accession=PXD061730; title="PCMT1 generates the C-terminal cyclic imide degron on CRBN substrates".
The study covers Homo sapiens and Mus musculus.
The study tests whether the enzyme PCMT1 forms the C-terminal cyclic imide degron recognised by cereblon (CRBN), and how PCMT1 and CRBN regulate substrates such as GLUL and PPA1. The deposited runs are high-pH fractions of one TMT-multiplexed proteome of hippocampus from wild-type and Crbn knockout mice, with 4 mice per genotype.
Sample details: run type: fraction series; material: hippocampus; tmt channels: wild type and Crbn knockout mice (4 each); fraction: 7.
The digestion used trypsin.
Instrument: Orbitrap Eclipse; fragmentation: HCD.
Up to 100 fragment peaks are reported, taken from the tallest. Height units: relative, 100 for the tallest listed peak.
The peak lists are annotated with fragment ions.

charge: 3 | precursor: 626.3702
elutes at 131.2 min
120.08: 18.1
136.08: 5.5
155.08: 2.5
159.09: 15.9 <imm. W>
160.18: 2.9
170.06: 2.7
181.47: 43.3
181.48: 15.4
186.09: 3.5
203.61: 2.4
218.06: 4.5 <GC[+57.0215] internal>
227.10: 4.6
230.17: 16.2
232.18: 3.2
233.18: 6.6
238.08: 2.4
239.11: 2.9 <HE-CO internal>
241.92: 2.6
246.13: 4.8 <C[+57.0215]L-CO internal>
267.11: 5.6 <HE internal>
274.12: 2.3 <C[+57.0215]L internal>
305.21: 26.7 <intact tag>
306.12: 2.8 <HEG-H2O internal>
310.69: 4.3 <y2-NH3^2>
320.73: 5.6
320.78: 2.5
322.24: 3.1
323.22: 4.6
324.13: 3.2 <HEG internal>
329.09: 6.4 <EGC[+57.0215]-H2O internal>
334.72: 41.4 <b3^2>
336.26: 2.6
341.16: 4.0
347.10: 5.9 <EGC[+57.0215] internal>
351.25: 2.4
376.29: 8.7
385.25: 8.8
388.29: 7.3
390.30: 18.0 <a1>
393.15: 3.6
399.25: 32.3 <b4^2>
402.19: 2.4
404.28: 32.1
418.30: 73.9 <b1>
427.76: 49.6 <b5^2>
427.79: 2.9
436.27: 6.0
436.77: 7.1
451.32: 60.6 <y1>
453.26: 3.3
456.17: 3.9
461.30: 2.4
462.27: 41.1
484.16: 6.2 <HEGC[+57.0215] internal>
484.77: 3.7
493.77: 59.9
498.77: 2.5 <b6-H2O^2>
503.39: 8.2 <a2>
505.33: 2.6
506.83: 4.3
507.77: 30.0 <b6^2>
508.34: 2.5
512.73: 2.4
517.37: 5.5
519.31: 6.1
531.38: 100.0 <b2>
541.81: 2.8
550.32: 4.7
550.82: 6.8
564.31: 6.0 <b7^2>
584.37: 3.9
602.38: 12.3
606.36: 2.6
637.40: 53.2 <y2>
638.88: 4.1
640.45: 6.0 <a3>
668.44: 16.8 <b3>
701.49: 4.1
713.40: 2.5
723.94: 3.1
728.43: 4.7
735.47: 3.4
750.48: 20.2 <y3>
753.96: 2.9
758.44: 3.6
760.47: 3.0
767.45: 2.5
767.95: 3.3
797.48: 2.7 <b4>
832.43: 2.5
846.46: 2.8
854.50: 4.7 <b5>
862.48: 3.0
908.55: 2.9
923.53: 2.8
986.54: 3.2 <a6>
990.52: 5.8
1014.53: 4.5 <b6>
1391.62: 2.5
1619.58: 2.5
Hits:
* [+304.2071]-LIHEGC[+57.0215]LLWK[+304.2071] [99%]
Elemental formula: C75[13C]14H143N17[15N]4O20S
Mass error: -0.1 ppm
Matched intensity: 57%
Bonds covered: 9 of 9
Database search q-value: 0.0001
From protein: Rho guanine nucleotide exchange factor 2 (Arhgef2, Q60875)
Residues: 474-483
Species: Mus musculus
Precursor neutral mass: 1876.089 Da